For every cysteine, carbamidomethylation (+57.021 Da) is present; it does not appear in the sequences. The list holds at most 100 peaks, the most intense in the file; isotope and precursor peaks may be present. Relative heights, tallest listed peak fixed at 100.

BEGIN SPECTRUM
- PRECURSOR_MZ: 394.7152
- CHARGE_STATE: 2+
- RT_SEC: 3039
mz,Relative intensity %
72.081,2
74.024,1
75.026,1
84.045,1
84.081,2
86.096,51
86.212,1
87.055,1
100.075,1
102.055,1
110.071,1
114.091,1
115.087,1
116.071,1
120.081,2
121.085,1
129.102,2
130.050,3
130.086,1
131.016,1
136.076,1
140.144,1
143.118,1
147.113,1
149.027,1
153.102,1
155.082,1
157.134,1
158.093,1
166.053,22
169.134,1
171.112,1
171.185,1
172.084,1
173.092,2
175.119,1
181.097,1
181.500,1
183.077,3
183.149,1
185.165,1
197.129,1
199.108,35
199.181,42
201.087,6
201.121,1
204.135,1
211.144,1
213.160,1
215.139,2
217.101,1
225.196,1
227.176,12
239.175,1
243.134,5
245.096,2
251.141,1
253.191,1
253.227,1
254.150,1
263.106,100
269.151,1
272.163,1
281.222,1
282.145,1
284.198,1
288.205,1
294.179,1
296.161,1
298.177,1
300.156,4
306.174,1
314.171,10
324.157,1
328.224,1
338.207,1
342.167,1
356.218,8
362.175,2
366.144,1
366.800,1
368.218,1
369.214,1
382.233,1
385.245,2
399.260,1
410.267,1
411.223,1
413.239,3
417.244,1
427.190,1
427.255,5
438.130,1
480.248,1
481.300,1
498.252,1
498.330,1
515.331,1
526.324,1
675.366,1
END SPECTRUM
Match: LIEAVPM[+15.9949] [99%]
Mods: oxidation on M7; Chemical formula: C35H61N7O11S; Theoretical neutral mass: 787.4150 Da; Mass error: +1.1 ppm; Explained intensity: 88%; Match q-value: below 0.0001; Source protein: Magnesium-protoporphyrin IX methyltransferase C-terminal domain-containing protein (KIW84_071032, A0A9D4VH96); Protein positions: 313-319; Species: Pisum sativum; Residues the ladder does not order: none
Matched peaks:
72.081: imm V
84.045: imm E-18
86.096: imm L/I
102.055: imm E
143.118: int AV-28
166.053: y1
169.134: int VP-28
171.112: int AV
173.092: int EA-28
183.077: int EA-18
197.129: int VP
199.108: y2-64
199.181: a2
201.087: int EA
215.139: int IE-28
227.176: b2
243.134: int IE
245.096: y2-18
263.106: y2
282.145: int EAV-18
296.161: int IEA-18
298.177: y3-64
300.156: int EAV
314.171: int IEA
328.224: a3
338.207: b3-18
356.218: b3
362.175: y3
369.214: y4-64
399.260: a4
413.239: int IEAV
427.255: b4
498.252: y5-64
498.330: a5
526.324: b5

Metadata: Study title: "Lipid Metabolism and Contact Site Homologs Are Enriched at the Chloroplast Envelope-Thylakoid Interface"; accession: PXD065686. Sample source (organism): Lathyrus oleraceus. The sample: material: chloroplast membrane fraction; extract: sucrose gradient membrane fraction, in-gel tryptic digest. Cleavage enzyme: trypsin. Recorded on Orbitrap Eclipse.